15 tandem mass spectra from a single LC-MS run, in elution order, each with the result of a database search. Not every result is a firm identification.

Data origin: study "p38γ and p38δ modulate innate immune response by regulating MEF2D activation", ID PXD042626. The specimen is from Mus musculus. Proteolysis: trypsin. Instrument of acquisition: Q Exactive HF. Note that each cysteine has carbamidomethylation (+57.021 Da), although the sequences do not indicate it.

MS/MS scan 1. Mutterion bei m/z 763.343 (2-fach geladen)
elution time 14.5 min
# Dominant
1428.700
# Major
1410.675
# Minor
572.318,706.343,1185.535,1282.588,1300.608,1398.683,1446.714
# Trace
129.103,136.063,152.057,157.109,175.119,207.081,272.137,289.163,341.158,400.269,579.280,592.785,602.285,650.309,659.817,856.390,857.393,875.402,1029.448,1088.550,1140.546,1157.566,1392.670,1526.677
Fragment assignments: no ion series assigned
Candidate: not identified
Observed mass: 1524.671 Da

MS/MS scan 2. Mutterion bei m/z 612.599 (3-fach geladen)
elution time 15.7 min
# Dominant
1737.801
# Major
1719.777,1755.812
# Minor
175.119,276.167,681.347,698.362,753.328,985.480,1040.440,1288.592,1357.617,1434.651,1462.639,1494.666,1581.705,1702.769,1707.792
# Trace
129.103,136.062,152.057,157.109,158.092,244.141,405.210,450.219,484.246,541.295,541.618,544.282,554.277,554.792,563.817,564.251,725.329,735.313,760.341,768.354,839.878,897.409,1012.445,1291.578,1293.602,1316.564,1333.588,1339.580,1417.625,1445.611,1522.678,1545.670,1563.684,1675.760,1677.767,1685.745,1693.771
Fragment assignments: 157.109: y1-H2O, 158.092: y1-NH3, 175.119: y1, 244.141: b2, 276.167: y2, 405.210: y3, 450.219: b4-H3PO4, 544.282: y4-NH3, 681.347: y5-NH3, 753.328: b7-H3PO4, 985.480: y8, 1040.440: b10-H3PO4, 1288.592: y11, 1357.617: y12-H3PO4, 1462.639: b13-H3PO4, 1494.666: y13-H3PO4, 1563.684: b14-H3PO4, 1581.705: y14-H3PO4
Candidate: RSHS[+79.9663]SSEASEHRETR (confidence 0.85)
Molecular formula: C67H111N28O31P
Intensity explained: 27%
Observed mass: 1834.775 Da

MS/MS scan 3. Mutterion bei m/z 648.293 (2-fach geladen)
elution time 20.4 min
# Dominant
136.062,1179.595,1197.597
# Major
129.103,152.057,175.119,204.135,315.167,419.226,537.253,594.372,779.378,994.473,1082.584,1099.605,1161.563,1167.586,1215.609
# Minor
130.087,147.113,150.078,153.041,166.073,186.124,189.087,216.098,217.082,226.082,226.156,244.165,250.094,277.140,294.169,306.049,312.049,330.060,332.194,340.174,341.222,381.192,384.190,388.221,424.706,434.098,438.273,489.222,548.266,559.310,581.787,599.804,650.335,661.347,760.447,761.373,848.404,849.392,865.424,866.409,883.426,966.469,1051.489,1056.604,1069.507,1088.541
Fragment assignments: 129.103: y1-H2O, 130.087: y1-NH3, 147.113: y1, 186.124: y2-H2O, 204.135: y2, 277.140: b2-NH3, 294.169: b2, 315.167: y3-NH3, 332.194: y3, 419.226: y4, 537.253: b5-H3PO4, 548.266: y5, 650.335: b6-H3PO4, 661.347: y6, 779.378: b7-H3PO4, 866.409: b8-H3PO4, 994.473: b9-H3PO4, 1051.489: b10-H3PO4
Candidate: HRSS[+79.9663]SLESQGK (confidence 0.35); or HRSSS[+79.9663]LESQGK (confidence 0.30); or HRS[+79.9663]SSLESQGK (confidence 0.30)
Too few site-determining ions to place the modification firmly.
Observed mass: 1294.571 Da

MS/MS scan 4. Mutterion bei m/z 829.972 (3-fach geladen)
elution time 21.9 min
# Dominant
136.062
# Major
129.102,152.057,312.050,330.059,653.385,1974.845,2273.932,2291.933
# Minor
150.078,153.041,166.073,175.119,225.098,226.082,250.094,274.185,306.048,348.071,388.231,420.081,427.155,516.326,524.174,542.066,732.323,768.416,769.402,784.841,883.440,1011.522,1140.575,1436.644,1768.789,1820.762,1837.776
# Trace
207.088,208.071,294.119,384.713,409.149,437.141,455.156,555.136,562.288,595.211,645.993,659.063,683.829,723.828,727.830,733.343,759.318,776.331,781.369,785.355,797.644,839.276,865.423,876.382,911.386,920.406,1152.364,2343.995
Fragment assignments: 175.119: y1, 274.185: y2, 384.713: y6++, 388.231: y3, 427.155: a4, 437.141: b4-H2O, 455.156: b4, 516.326: y4, 524.174: b5-H3PO4, 562.288: y9-NH3++, 595.211: b6-H3PO4, 653.385: y5, 683.829: y11-H2O++, 768.416: y6, 776.331: y12++, 784.841: y13-H3PO4++, 839.276: b8-H3PO4, 865.423: y7-H2O, 883.440: y7, 1011.522: y8, 1140.575: y9, 1768.789: y15-H3PO4
Candidate: DDSHS[+79.9663]AEDS[+79.9663]EDEKDDHKNVR (confidence 0.90); or DDS[+79.9663]HSAEDS[+79.9663]EDEKDDHKNVR (confidence 0.10)
Too few site-determining ions to place the modification firmly.
Molecular formula: C90H140N30O49P2
Intensity explained: 28%
Observed mass: 2486.894 Da

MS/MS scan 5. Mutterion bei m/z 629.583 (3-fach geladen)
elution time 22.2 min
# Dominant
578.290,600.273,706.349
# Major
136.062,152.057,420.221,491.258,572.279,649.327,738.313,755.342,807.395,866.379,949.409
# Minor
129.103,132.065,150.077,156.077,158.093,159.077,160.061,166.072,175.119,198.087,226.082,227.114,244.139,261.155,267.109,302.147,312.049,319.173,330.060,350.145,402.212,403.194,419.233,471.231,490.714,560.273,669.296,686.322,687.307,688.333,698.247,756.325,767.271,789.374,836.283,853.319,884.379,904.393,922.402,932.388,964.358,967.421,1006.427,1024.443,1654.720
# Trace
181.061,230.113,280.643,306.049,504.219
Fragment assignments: 158.093: y1-NH3, 159.077: TG internal, 175.119: y1, 227.114: b2-NH3, 230.113: QT internal, 244.139: b2, 280.643: y6-H2O++, 302.147: y3-NH3, 319.173: y3, 402.212: b4, 403.194: y4-NH3, 420.221: y4, 471.231: b5-H3PO4, 491.258: y5, 560.273: y6-H2O, 578.290: y6, 600.273: b6-H3PO4, 649.327: y7, 687.307: b7-H3PO4, 688.333: y8-H2O, 698.247: b6, 706.349: y8, 767.271: b7-H2O, 807.395: y9
Candidate: SRTGS[+79.9663]ESS[+79.9663]QTGASATSGR (confidence 0.65); or SRT[+79.9663]GSESS[+79.9663]QTGASATSGR (confidence 0.20); or SRTGS[+79.9663]ES[+79.9663]SQTGASATSGR (confidence 0.05)
Too few site-determining ions to place the modification firmly.
Observed mass: 1885.727 Da

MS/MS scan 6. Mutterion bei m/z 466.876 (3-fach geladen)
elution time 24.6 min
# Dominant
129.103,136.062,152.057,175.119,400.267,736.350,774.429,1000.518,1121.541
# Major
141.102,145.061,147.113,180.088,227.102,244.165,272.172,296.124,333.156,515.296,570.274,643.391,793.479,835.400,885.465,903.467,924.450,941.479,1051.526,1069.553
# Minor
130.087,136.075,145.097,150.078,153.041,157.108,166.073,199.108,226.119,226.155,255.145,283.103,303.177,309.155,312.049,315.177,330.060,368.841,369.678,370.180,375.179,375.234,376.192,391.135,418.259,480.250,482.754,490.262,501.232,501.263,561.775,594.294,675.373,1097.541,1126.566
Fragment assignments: 145.061: b2, 157.108: y1-H2O, 175.119: y1, 255.145: y2-NH3, 272.172: y2, 400.267: y3, 515.296: y4, 643.391: y5, 774.429: y6, 885.465: y7-H2O, 903.467: y7, 1000.518: y8, 1069.553: y9-H3PO4
Candidate: SGSS[+79.9663]PEMKDKPR (confidence 0.65); or SGS[+79.9663]SPEMKDKPR (confidence 0.30); or S[+79.9663]GSSPEMKDKPR (confidence 0.05)
Too few site-determining ions to place the modification firmly.
Observed mass: 1397.606 Da

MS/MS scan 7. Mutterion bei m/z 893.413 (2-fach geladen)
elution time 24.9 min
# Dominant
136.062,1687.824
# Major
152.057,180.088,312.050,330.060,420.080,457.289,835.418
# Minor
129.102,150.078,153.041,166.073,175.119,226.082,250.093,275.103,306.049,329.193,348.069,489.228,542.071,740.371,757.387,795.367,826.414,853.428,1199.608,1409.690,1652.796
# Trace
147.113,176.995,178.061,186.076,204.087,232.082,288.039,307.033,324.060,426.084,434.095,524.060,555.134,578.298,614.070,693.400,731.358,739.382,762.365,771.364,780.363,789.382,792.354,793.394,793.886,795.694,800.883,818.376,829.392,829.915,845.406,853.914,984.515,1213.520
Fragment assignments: 129.102: y1-H2O, 147.113: y1, 457.289: y4, 489.228: b5, 757.387: y8-H3PO4, 771.364: b16-H3PO4++, 780.363: y16-H3PO4++, 818.376: b8, 984.515: y10-H3PO4, 1199.608: y12-H3PO4
Candidate: KSTGDSQNLGSSS[+79.9663]PGRK (confidence 0.65); or KSTGDSQNLGS[+79.9663]SSPGRK (confidence 0.15); or KSTGDSQNLGSS[+79.9663]SPGRK (confidence 0.10)
Too few site-determining ions to place the modification firmly.
Observed mass: 1784.811 Da

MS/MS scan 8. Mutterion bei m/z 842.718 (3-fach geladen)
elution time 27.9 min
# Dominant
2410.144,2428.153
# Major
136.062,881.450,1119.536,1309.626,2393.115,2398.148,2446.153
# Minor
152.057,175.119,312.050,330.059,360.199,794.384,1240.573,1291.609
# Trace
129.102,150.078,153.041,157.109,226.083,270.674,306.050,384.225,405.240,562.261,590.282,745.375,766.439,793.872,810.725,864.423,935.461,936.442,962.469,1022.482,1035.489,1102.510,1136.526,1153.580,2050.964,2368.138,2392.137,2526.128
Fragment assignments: 157.109: y1-H2O, 175.119: y1, 270.674: b4++, 360.199: y3, 562.261: y5, 766.439: b6, 864.423: b7-NH3, 881.450: b7, 935.461: y9, 1022.482: y10, 1102.510: y11-NH3, 1119.536: y11, 1136.526: b11-NH3, 1153.580: b11, 1309.626: b13-H3PO4, 2526.128: parent
Candidate: RVQRPEDASGGSS[+79.9663]PSGTSKSDANR (confidence 0.80); or RVQRPEDASGGS[+79.9663]SPSGTSKSDANR (confidence 0.05)
Too few site-determining ions to place the modification firmly.
Observed mass: 2525.132 Da

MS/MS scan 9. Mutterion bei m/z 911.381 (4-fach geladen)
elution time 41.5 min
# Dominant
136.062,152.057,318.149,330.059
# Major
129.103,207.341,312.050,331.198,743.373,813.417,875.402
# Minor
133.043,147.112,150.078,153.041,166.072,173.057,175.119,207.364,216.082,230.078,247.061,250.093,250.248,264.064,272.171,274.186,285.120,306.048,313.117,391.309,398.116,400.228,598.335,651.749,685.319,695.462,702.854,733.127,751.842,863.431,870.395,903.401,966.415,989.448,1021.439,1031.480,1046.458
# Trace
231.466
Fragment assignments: 129.103: y1-H2O, 147.112: y1, 173.057: b2, 230.078: b3, 313.117: b4-H2O, 331.198: y3, 685.319: y13++, 743.373: y7, 1021.439: y28+++, 1031.480: y10
Candidate: DGGTSYS[+79.9663]PQENSHNHSALHSSNSHSSNPSNNPSK (confidence 0.25); or DGGTSY[+79.9663]SPQENSHNHSALHSSNSHSSNPSNNPSK (confidence 0.10)
Too few site-determining ions to place the modification firmly.
Observed mass: 3641.495 Da

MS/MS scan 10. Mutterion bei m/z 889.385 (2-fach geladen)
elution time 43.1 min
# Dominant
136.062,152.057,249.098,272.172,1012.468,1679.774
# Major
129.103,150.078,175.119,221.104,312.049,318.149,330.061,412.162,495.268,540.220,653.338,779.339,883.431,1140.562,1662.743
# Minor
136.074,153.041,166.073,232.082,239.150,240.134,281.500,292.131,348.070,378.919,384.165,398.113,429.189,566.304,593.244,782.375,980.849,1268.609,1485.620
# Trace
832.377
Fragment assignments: 136.074: immonium Y, 175.119: y1, 221.104: a2, 249.098: b2, 272.172: y2, 292.131: YQ internal, 384.165: a3, 412.162: b3, 429.189: HYQ internal, 495.268: y5-H3PO4, 540.220: b4, 566.304: y6-H3PO4, 593.244: y5, 653.338: y7-H3PO4, 782.375: y8-H3PO4, 883.431: y9-H3PO4, 1012.468: y10-H3PO4, 1140.562: y11-H3PO4
Candidate: [-17.0265]-QHYQKETESAPGS[+79.9663]PR (confidence 0.99)
Molecular formula: C72H109N22O29P
Intensity explained: 52%
Observed mass: 1776.755 Da

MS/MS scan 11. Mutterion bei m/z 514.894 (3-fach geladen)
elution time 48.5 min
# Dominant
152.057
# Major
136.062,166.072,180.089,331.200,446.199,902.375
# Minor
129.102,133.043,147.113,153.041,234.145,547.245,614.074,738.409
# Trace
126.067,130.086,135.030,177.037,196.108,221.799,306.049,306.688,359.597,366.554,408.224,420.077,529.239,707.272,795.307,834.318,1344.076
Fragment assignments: 129.102: y1-H2O, 130.086: y1-NH3, 133.043: immonium C(cam), 147.113: y1, 234.145: y2, 306.688: y6++, 331.200: y3, 446.199: b4, 529.239: b5-H2O, 547.245: b5, 707.272: b6, 738.409: y8-H3PO4
Candidate: RSSDTCGS[+79.9663]PALPSK (confidence 0.99)
Molecular formula: C58H100N19O26PS
Intensity explained: 36%
Observed mass: 1541.660 Da

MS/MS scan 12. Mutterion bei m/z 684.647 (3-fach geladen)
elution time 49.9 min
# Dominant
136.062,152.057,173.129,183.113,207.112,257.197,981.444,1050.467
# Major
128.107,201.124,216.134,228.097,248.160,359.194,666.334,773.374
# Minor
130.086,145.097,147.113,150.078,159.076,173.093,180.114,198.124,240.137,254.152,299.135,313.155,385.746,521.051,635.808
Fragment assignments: 130.086: y1-NH3, 145.097: TA-CO internal, 147.113: y1, 159.076: AS internal, 173.093: TA internal, 173.129: a2, 183.113: b2-H2O, 198.124: SK-H2O internal, 201.124: b2, 216.134: SK internal, 248.160: y2, 254.152: b3-H2O, 359.194: b4, 666.334: y6, 981.444: y9, 1050.467: y10-H3PO4
Candidate: VTASSAATSKS[+79.9663]PSMSTTETK (confidence 0.70); or VTASSAATSKSPS[+79.9663]MSTTETK (confidence 0.05); or VTAS[+79.9663]SAATSKSPSMSTTETK (confidence 0.05)
Too few site-determining ions to place the modification firmly.
Observed mass: 2050.919 Da

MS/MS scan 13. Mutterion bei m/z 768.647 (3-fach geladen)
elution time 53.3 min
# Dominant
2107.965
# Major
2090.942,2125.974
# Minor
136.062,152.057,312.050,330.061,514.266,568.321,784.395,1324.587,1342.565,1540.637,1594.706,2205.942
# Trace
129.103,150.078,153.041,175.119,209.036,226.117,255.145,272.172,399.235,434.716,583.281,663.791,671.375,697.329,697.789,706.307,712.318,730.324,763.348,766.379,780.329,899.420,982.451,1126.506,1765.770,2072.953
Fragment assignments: 175.119: y1, 255.145: y2-NH3, 272.172: y2, 399.235: b3, 434.716: b7-H3PO4++, 514.266: b4, 568.321: y5, 583.281: b5-H3PO4, 763.348: y13-H3PO4++, 766.379: y7-H2O, 784.395: y7, 899.420: y8, 982.451: y9-H3PO4, 1126.506: b9-H3PO4
Candidate: RLEDS[+79.9663]EREET[+79.9663]DSEPQAPR (confidence 0.98)
Molecular formula: C85H140N28O43P2
Intensity explained: 17%
Observed mass: 2302.919 Da

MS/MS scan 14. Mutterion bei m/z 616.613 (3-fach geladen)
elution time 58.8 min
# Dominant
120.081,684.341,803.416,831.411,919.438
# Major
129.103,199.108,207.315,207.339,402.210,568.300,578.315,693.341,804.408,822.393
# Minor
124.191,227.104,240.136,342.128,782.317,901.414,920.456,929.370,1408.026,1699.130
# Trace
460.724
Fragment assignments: 120.081: immonium F, 129.103: y1-H2O, 199.108: PE-CO internal, 227.104: PE internal, 342.128: PED internal, 402.210: b4, 578.315: y5, 684.341: b8-H3PO4, 693.341: y6, 782.317: b8, 822.393: y7, 831.411: b9-H3PO4, 919.438: y8
Candidate: ASSRVS[+79.9663]GGFPEDSSKEK (confidence 0.75); or ASS[+79.9663]RVSGGFPEDSSKEK (confidence 0.10); or AS[+79.9663]SRVSGGFPEDSSKEK (confidence 0.05)
Too few site-determining ions to place the modification firmly.
Observed mass: 1846.817 Da

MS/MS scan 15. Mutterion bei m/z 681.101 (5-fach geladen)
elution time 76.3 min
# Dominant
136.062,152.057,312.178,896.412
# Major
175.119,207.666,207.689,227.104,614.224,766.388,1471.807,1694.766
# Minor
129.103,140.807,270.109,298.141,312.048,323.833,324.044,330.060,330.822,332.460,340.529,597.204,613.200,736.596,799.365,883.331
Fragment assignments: 175.119: y1, 227.104: PE internal, 270.109: PGD internal, 298.141: PEA internal, 312.178: y2, 597.204: b5-NH3, 614.224: b5, 766.388: y6, 799.365: y15++, 883.331: b8, 896.412: y17++, 1694.766: y16
Candidate: KGS[+79.9663]FNPGDASGPEAAGSPPEEGGTSEAAPNKDHR (confidence 0.60)
Observed mass: 3400.469 Da